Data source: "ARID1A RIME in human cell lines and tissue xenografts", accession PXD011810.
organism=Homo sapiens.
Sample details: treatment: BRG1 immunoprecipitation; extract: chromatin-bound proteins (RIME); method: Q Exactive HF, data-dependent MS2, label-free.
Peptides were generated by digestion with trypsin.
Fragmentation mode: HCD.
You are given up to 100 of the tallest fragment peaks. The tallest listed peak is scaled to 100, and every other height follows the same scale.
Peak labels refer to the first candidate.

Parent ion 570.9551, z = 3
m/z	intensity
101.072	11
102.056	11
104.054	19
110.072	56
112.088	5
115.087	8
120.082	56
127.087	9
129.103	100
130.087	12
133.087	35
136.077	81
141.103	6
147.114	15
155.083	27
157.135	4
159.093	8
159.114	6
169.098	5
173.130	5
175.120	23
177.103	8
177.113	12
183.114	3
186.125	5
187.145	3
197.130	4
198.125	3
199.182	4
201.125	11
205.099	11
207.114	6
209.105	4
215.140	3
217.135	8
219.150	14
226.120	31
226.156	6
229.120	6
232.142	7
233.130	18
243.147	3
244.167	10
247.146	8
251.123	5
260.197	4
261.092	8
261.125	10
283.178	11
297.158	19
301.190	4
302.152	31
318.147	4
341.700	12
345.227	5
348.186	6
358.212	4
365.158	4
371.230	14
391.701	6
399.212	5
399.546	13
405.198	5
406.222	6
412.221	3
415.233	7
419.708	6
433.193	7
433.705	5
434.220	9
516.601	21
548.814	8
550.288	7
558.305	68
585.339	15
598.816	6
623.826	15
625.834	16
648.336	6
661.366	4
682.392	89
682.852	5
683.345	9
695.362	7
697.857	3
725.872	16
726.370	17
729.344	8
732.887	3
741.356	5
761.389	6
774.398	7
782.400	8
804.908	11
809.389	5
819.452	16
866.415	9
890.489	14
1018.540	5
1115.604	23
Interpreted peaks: 101.072 Q immonium, 104.054 M immonium, 110.072 H immonium, 120.082 F immonium, 127.087 internal-PG-CO, 129.103 y1-H2O, 130.087 y1-NH3, 136.077 Y immonium, 147.114 y1, 155.083 internal-PG, 177.103 internal-GF-CO, 198.125 internal-PQ-CO, 205.099 internal-GF, 209.105 internal-AH, 226.120 internal-PQ, 226.156 y2-H2O, 233.130 a2, 244.167 y2, 261.125 b2, 283.178 y3-H2O, 297.158 internal-PQA, 301.190 y3, 302.152 internal-PGF, 318.147 b3, 341.700 y8++, 358.212 y4, 415.233 y5, 433.193 internal-PGFM, 434.220 internal-PQAH, 516.601 y16+++, 558.305 y12++, 585.339 y7, 623.826 y13++, 682.392 y8, 725.872 y15++, 726.370 y15++ iso1, 774.398 y16++, 819.452 y9, 890.489 y10, 1115.604 y12
Sequence: YPGFMPQAHPGLGGGPK
Confidence in the match: 0.99
PTMs: none
Chemical formula: C79H115N21O20S
Monoisotopic mass: 1709.8348 Da
Precursor error: +5.1 ppm
Bonds covered: 14 of 16
From protein: Transcription factor Gibbin (AHDC1, Q5TGY3)
Location: 1566-1582
Observed mass: 1709.843 Da